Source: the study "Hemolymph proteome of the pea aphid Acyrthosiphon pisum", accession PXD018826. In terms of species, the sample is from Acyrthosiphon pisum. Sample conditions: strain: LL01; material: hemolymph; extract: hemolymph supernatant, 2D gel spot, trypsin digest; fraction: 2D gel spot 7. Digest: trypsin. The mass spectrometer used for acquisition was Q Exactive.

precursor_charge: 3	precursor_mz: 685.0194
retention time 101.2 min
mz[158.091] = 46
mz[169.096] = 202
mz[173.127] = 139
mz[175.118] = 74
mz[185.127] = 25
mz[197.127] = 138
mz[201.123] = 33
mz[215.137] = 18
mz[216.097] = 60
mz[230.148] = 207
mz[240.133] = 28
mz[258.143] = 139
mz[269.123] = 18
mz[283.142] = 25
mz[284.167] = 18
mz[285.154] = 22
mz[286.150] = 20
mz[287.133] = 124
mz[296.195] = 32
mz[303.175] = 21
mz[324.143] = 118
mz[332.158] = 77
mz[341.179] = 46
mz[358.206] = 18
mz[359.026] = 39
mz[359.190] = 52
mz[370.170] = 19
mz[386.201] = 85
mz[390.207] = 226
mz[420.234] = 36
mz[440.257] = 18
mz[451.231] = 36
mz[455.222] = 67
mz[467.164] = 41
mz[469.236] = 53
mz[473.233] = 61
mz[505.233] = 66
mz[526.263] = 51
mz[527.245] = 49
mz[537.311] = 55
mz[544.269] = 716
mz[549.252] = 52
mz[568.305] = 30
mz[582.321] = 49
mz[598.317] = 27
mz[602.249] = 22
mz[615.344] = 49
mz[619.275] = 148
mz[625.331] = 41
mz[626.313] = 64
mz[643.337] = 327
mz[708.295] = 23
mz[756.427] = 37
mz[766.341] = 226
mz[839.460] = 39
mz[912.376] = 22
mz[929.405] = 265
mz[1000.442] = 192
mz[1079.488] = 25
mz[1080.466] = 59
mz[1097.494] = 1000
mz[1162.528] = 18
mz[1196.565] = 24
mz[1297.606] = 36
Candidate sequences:
#1 (+57.02)-TVTNAVITVPAYFNDSQR: 65%
Peak annotations:
175.118  y1
303.175  y2
390.207  y3
505.233  y4
619.275  y5
766.341  y6
929.405  y7
1000.442  y8
1097.494  y9
549.252  y9^2+
1196.565  y10
1297.606  y11
258.143  b2
359.190  b3
473.233  b4
544.269  b5
643.337  b6
756.427  b7
158.091  y1-17
286.150  y2-17
602.249  y5-17
912.376  y7-17
1079.488  y9-18
1080.466  y9-17
240.133  b2-18
341.179  b3-18
455.222  b4-18
526.263  b5-18
527.245  b5-17
625.331  b6-18
626.313  b6-17
839.460  b8-18
230.148  a2
615.344  a6
169.096  int(PA)
173.127  int(VT-28)
197.127  int(VP)
201.123  int(VT)
215.137  int(IT)
216.097  int(TN)
269.123  int(TNA-18)
285.154  int(NAV)
287.133  int(TNA)
332.158  int(PAY)
386.201  int(VTNA)
708.295  int(PAYFND)